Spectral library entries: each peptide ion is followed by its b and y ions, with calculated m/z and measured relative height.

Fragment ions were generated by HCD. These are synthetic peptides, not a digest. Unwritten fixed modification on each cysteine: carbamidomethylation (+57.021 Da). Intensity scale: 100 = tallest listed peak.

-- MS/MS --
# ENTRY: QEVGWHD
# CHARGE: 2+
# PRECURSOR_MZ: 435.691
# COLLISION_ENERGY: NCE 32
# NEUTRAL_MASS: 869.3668
Mass	Relative intensity	assignment
134.045	2	y1+
258.108	4	b2+
271.104	100	y2+
307.140	3	y5++
369.172	8	b6++
457.183	11	y3+
514.204	59	y4+
613.273	27	y5+
742.315	4	y6+

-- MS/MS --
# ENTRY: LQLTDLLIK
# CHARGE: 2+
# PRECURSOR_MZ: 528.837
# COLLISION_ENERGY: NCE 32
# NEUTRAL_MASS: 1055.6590
Mass	Relative intensity	assignment
147.113	15	y1+
242.150	76	b2+
260.197	16	y2+
351.723	3	y6++
355.234	6	b3+
373.281	10	y3+
472.295	2	y8++
486.365	13	y4+
571.309	2	b5+
601.392	11	y5+
684.393	3	b6+
702.440	38	y6+
815.524	100	y7+
943.582	8	y8+

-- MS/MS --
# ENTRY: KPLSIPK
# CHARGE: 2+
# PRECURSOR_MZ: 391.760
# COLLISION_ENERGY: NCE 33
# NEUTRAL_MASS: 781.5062
Mass	Relative intensity	assignment
147.113	28	y1+
226.155	27	b2+
244.166	100	y2+
327.713	16	y6++
339.239	7	b3+
357.250	6	y3+
426.271	10	b4+
444.282	11	y4+
539.355	28	b5+
557.366	14	y5+
636.408	2	b6+
654.419	50	y6+

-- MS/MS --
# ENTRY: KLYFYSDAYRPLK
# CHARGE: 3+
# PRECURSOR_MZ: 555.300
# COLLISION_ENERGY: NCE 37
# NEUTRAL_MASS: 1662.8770
Mass	Relative intensity	assignment
147.113	31	y1+
242.186	16	b2+
260.197	7	y2+
338.711	4	y5++
357.250	27	y3+
374.229	16	y6++
405.250	15	b3+
431.743	5	y7++
475.259	9	y8++
513.351	22	y4+
552.318	35	b4+
556.790	18	y9++
630.325	13	y10++
654.325	4	b10++
676.414	47	y5+
702.851	2	b11++
711.856	9	y11++
715.381	11	b5+
747.451	76	y6+
768.398	2	y12++
802.413	2	b6+
862.478	51	y7+
917.440	9	b7+
949.510	100	y8+
1112.573	69	y9+
1259.642	24	y10+
1422.705	2	y11+

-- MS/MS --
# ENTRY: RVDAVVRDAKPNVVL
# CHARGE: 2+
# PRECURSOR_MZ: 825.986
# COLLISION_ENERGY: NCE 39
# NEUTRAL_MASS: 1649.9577
Mass	Relative intensity	assignment
231.170	6	y2+
256.177	9	b2+
371.204	100	b3+
398.743	7	b7++
428.250	4	y8++
442.241	10	b4+
456.257	25	b8++
491.775	6	b9++
541.309	26	b5+
555.823	34	b10++
640.378	17	b6+
661.370	32	b12++
710.905	17	b13++
760.439	16	b14++
796.479	8	b7+
855.493	4	y8+
911.506	8	b8+
982.543	36	b9+
1110.663	8	y10+
1209.731	6	y11+
1280.769	43	y12+
1395.795	9	y13+
1494.864	10	y14+

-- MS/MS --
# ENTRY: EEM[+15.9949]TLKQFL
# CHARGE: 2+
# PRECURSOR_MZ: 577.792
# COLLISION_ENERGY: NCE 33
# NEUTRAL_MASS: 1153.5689
Mass	Relative intensity	assignment
132.102	100	y1+
259.092	21	b2+
279.170	85	y2+
406.128	16	b3+
407.229	18	y3+
448.749	4	y7++
507.176	10	b4+
535.324	79	y4+
620.260	16	b5+
648.408	30	y5+
749.456	24	y6+
876.413	37	b7+
896.491	21	y7+
1023.482	9	b8+

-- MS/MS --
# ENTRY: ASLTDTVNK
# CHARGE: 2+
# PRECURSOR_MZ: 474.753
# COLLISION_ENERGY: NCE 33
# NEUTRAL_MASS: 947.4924
Mass	Relative intensity	assignment
147.113	9	y1+
159.076	20	b2+
261.156	55	y2+
272.160	1	b3+
360.224	14	y3+
373.208	1	b4+
395.719	1	y7++
461.272	26	y4+
576.299	39	y5+
677.346	100	y6+
790.430	28	y7+
877.463	14	y8+

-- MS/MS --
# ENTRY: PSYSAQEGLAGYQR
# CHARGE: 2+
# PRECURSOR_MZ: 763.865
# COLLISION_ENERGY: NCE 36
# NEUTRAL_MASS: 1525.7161
Mass	Relative intensity	assignment
175.119	24	y1+
185.092	57	b2+
303.178	8	y2+
348.155	15	b3+
435.187	13	b4+
466.241	6	y3+
506.225	9	b5+
523.262	36	y4+
594.299	41	y5+
634.283	4	b6+
707.383	12	y6+
764.405	100	y7+
893.448	67	y8+
1004.468	23	b10+
1021.506	55	y9+
1092.543	55	y10+
1179.575	67	y11+
1342.639	29	y12+
1429.671	27	y13+

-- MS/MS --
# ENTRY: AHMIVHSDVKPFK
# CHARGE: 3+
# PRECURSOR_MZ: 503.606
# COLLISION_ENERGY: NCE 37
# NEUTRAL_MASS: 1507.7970
Mass	Relative intensity	assignment
147.113	37	y1+
209.103	100	b2+
294.181	19	y2+
340.144	46	b3+
345.181	6	b6++
391.234	71	y3+
446.211	10	b8++
453.228	23	b4+
479.261	22	y8++
495.745	2	b9++
519.329	10	y4+
528.795	6	y9++
552.296	24	b5+
585.338	3	y10++
618.397	13	y5+
650.858	9	y11++
689.355	2	b6+
733.424	7	y6+
820.456	23	y7+
891.414	4	b8+
957.515	10	y8+
990.483	2	b9+
1056.584	5	y9+

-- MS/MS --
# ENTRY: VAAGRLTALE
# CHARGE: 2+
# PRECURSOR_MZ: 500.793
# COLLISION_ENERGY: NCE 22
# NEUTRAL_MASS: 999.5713
Mass	Relative intensity	assignment
148.060	100	y1+
171.113	96	b2+
242.150	11	b3+
261.145	53	y2+
332.182	14	y3+
335.206	2	b7++
370.724	29	b8++
415.740	20	y8++
427.266	49	b9++
433.229	5	y4+
451.259	14	y9++
455.272	3	b5+
546.313	1	y5+
568.357	6	b6+
669.404	19	b7+
702.414	2	y6+
740.441	61	b8+
759.436	15	y7+
830.473	89	y8+
853.525	60	b9+
901.510	24	y9+

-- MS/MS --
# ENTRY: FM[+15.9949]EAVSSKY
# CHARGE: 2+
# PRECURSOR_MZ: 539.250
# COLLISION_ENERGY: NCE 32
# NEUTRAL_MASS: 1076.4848
Mass	Relative intensity	assignment
182.081	57	y1+
295.111	63	b2+
310.176	55	y2+
397.208	26	y3+
424.154	42	b3+
465.715	8	y8++
484.240	72	y4+
495.191	36	b4+
583.309	37	y5+
594.259	8	b5+
654.346	41	y6+
783.388	100	y7+
930.424	25	y8+

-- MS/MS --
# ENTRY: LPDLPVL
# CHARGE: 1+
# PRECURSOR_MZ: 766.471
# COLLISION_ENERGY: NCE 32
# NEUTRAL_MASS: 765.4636
Mass	Relative intensity	assignment
211.144	9	b2+
231.170	4	y2+
326.171	100	b3+
328.223	58	y3+
439.255	32	b4+
441.307	6	y4+
536.308	6	b5+
635.376	10	b6+
653.387	8	y6+

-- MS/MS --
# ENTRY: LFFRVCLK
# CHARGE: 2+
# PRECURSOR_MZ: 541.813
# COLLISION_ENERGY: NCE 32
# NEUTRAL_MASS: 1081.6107
Mass	Relative intensity	assignment
147.113	73	y1+
260.197	29	y2+
261.160	42	b2+
408.228	2	b3+
411.736	18	y6++
412.218	19	b6++
420.228	18	y3+
468.760	1	b7++
485.271	80	y7++
519.296	13	y4+
564.329	19	b4+
663.398	13	b5+
675.397	13	y5+
822.465	100	y6+
823.428	77	b6+
936.512	42	b7+
969.534	45	y7+

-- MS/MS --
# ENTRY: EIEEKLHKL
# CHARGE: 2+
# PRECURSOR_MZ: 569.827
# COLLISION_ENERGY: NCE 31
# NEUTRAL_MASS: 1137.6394
Mass	Relative intensity	assignment
132.102	6	y1+
243.134	30	b2+
260.197	69	y2+
372.177	8	b3+
397.256	44	y3+
448.764	24	y7++
504.280	66	b8++
505.306	22	y8++
510.340	28	y4+
638.435	31	y5+
742.398	15	b6+
767.477	36	y6+
879.457	26	b7+
896.520	100	y7+